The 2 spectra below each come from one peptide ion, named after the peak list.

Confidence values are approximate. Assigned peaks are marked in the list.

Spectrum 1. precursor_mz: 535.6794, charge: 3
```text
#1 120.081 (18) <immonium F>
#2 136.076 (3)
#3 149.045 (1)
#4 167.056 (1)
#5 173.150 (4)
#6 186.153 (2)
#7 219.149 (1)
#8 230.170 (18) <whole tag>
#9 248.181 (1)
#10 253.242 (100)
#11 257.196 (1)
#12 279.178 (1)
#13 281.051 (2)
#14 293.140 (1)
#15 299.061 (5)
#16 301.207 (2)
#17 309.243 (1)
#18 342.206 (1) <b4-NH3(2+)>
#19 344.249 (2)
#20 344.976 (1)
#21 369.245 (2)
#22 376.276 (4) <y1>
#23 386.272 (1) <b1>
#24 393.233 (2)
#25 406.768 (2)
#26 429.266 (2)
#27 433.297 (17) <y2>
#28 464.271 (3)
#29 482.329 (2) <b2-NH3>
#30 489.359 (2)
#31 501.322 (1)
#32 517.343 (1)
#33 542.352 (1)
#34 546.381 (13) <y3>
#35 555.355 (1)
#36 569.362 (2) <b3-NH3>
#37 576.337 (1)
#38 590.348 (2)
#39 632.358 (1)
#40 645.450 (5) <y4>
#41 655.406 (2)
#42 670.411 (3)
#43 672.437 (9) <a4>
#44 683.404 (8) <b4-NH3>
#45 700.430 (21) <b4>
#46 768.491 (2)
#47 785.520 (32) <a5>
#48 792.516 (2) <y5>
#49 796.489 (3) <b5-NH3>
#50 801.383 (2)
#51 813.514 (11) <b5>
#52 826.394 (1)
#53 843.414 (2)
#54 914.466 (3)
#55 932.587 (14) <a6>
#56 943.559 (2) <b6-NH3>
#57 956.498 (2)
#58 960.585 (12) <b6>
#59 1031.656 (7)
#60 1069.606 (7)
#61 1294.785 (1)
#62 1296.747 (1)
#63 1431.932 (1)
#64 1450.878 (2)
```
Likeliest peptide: [TMT6plex]-RLSNIFVIGK[TMT6plex]
ID confidence: 0.99
Also possible: none
Mass error: -1.0 ppm
Explained intensity: 51%
Cleavages seen: 7 of 9
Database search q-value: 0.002
Termini: one end was not made by the enzyme

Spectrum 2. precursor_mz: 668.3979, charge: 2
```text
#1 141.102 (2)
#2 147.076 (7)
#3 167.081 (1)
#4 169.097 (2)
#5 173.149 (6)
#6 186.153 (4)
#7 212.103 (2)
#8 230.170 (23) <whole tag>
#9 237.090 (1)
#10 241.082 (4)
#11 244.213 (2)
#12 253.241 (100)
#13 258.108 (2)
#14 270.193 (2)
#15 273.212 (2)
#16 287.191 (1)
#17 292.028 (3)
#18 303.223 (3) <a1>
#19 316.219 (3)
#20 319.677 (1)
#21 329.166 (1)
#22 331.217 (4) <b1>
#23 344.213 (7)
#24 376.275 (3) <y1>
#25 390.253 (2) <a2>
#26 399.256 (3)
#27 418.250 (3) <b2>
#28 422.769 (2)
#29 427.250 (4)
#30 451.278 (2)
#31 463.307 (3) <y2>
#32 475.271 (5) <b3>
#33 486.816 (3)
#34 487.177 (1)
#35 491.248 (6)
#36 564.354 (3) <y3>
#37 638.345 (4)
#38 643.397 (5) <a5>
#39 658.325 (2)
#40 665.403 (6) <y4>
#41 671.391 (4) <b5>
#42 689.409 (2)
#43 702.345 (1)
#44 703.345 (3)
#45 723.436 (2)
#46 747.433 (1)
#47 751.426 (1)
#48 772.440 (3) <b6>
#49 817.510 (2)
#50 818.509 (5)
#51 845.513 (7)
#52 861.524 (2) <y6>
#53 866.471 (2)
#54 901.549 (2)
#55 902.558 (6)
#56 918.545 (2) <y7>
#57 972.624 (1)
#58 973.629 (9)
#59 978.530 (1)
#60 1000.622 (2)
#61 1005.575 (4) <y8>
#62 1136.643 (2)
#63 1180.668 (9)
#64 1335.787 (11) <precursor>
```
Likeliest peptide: [TMT6plex]-TSGPVTTSK[TMT6plex]
ID confidence: 0.90
Also possible: none
Mass error: +0.1 ppm
Explained intensity: 26%
Cleavages seen: 7 of 8
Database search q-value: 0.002
Termini: one end was not made by the enzyme

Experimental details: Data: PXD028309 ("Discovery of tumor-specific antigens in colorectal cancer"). Biological source: Homo sapiens. Enzyme used for proteolysis: trypsin. The measurements were made on Orbitrap Exploris 480.